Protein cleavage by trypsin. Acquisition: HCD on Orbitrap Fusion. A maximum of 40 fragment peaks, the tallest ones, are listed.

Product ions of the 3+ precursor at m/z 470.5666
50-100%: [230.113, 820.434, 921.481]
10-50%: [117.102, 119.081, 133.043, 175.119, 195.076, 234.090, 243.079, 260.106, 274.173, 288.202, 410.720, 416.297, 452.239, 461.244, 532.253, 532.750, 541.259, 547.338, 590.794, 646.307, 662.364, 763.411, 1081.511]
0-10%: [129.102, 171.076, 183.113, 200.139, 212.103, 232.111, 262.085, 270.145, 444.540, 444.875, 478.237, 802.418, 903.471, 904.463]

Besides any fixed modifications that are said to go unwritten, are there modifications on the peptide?
Yes. To report: carbamidomethylation on C4.

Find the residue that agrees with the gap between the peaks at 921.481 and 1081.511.
The separation is 160.030, consistent with cysteine (C) with carbamidomethylation at residue mass 160.031.

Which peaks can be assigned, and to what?
175.119 [y1 +R], 288.202 [y2 +L], 416.297 [y3 +K], 547.338 [y4 +M], 274.173 [y4(2+)], 662.364 [y5 +D], 763.411 [y6 +T], 820.434 [y7 +G], 410.720 [y7(2+)], 921.481 [y8 +T], 461.244 [y8(2+)], 1081.511 [y9 +C[Carbamidomethyl]], 541.259 [y9(2+)], 590.794 [y10(2+) +V], 230.113 [b2 +TQ], 200.139 [y3-NH3(2+)], 802.418 [y7-H2O], 903.471 [y8-H2O], 452.239 [y8-H2O(2+)], 532.253 [y9-H2O(2+)], 532.750 [y9-NH3(2+)], 646.307 [y11-NH3(2+)], 212.103 [b2-H2O], 232.111 [internal-VC[Carbamidomethyl]-CO], 234.090 [internal-C[Carbamidomethyl]T-CO], 260.106 [internal-VC[Carbamidomethyl]], 262.085 [internal-C[Carbamidomethyl]T], 133.043 [C(cam) immonium]

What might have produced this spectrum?
1) TQVC[Carbamidomethyl]TGTDMKLR (99%)

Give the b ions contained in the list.
b2.

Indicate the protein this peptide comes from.
Receptor tyrosine-protein kinase erbB-2 (ERBB2, P04626), residues 23 to 34.

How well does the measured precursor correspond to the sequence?
Error in ppm: -1.6 (calculated m/z 470.5674).